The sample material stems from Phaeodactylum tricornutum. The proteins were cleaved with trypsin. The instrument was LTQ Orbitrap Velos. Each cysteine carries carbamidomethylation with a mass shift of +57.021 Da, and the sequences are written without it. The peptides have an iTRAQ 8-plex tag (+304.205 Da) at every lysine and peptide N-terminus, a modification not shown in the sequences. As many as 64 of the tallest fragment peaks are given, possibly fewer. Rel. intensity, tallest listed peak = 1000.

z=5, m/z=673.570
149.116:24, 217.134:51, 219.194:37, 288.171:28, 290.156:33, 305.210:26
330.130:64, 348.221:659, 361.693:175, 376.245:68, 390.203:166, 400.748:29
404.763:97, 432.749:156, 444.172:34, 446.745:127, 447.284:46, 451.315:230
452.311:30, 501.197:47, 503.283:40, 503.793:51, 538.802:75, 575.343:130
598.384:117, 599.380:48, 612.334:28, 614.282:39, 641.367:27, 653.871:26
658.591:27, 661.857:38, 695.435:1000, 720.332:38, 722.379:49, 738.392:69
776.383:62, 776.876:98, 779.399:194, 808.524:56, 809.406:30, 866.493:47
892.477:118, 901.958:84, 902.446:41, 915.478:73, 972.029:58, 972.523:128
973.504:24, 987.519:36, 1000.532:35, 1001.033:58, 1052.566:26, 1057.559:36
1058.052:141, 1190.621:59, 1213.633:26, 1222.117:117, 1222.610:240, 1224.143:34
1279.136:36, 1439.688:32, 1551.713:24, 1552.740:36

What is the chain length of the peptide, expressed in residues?
Its length is 25 residues.

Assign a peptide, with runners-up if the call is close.
AAQM(+15.99)GILALM(+15.99)VHEQLGNVDDILPFK (confident)

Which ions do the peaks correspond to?
305.210 whole tag, 330.130 int VDD, 348.221 y3^2, 376.245 b1, 404.763 y4^2, 444.172 int NVDD, 447.284 b2, 451.315 y1, 575.343 b3, 598.384 y2, 695.435 y3, 722.379 b4, 779.399 b5, 808.524 y4, 892.477 b6, 915.478 b14^2, 972.029 b15^2, 972.523 b15^2 isotope, 1000.532 b16^2, 1001.033 b16^2 isotope, 1057.559 b17^2, 1222.117 b20^2, 1222.610 b20^2 isotope

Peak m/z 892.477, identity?
What appears at m/z 892.477 is b6, namely the first 6 residues (AAQMGI), charge 1+.

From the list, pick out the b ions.
b1, b2, b3, b4, b5, b6, b14, b15, b16, b17 and b20.